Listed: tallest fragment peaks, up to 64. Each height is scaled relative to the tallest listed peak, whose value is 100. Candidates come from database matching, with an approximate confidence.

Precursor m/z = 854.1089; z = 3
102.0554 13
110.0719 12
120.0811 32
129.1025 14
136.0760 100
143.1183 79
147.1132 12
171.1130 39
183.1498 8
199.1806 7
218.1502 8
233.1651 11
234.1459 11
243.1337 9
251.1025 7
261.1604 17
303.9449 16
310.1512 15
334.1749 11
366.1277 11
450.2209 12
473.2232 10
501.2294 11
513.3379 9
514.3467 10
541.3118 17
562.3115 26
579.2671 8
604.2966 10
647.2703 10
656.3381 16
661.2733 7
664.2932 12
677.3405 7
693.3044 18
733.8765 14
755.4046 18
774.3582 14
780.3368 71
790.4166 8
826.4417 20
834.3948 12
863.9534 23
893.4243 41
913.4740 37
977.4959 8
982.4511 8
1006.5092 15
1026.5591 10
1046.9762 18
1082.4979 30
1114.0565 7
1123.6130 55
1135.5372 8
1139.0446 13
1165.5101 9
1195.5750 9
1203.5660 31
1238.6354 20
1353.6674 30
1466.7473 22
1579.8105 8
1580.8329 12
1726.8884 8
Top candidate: AVYSDANIFLLDDPLSAVDSHVAK [90%]
Calculated monoisotopic mass: 2559.2857 Da | Precursor mass error: +7.5 ppm | Matched intensity: 60% | Cleavages seen: 16 of 23 | Species: Mus musculus | Observed mass: 2559.305 Da
What each peak is:
102.0554 13 none
110.0719 12 immonium H
120.0811 32 immonium F
129.1025 14 y1-H2O
136.0760 100 immonium Y
143.1183 79 a2
147.1132 12 y1
171.1130 39 b2
183.1498 8 none
199.1806 7 none
218.1502 8 y2
233.1651 11 IF-CO internal
234.1459 11 none
243.1337 9 none
251.1025 7 YS internal
261.1604 17 IF internal
303.9449 16 none
310.1512 15 none
334.1749 11 b3
366.1277 11 YSD internal
450.2209 12 none
473.2232 10 none
501.2294 11 none
513.3379 9 none
514.3467 10 none
541.3118 17 y5
562.3115 26 y11 2+
579.2671 8 none
604.2966 10 none
647.2703 10 none
656.3381 16 y6
661.2733 7 none
664.2932 12 none
677.3405 7 y13 2+
693.3044 18 none
733.8765 14 y14 2+
755.4046 18 y7
774.3582 14 none
780.3368 71 none
790.4166 8 y15 2+
826.4417 20 y8
834.3948 12 b8
863.9534 23 y16 2+
893.4243 41 none
913.4740 37 y9
977.4959 8 none
982.4511 8 none
1006.5092 15 none
1026.5591 10 y10
1046.9762 18 none
1082.4979 30 none
1114.0565 7 y21 2+
1123.6130 55 y11
1135.5372 8 none
1139.0446 13 none
1165.5101 9 none
1195.5750 9 none
1203.5660 31 none
1238.6354 20 y12
1353.6674 30 y13
1466.7473 22 y14
1579.8105 8 y15
1580.8329 12 none
1726.8884 8 y16
Probable co-eluting peptide: TAHYGMLFDEYQGLSHLEALEILSNESESK (4+, m/z 853.66): 234.1459: y2, 310.1512: b3, 450.2209: y4, 661.2733: b6, 693.3044: y6, 774.3582: b7, 780.3368: y7, 893.4243: y8, 1006.5092: y9

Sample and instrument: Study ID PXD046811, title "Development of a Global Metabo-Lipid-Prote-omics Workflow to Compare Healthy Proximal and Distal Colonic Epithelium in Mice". This one is from Mus musculus. Sample conditions: genotype: wild type; health: healthy. The peptides result from digestion with trypsin. MS instrument: Q Exactive HF-X | fragmentation: HCD.